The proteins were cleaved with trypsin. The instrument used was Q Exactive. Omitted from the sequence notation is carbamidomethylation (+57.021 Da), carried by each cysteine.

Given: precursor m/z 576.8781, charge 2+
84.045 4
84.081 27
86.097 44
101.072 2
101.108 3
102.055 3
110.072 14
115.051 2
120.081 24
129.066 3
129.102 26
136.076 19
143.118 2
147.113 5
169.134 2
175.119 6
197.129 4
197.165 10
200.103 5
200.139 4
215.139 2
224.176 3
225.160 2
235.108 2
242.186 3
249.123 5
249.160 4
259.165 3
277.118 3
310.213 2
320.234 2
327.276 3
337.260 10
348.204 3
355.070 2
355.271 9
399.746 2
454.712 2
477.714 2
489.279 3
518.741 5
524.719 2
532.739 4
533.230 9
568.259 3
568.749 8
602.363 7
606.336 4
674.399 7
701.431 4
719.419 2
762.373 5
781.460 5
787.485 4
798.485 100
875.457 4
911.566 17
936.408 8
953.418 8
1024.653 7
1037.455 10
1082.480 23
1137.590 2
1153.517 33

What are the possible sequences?
KLIPVLSLNR
Match probability: 99%

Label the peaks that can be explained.
798.485 y7
86.097 immonium L/I
84.081 immonium K-NH3
911.566 y8
337.260 b3-H2O
355.271 b3
602.363 y5
1024.653 y9
175.119 y1
781.460 y7-NH3
197.129 int. PV
701.431 y6
101.108 a1
242.186 b2
327.276 a3
489.279 y4
224.176 b2-H2O
399.746 y7++
169.134 int. PV-CO
310.213 int. IPV
225.160 b2-NH3

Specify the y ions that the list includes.
y1, y4, y5, y6, y7, y8 and y9.

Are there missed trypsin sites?
n = 1; after K1.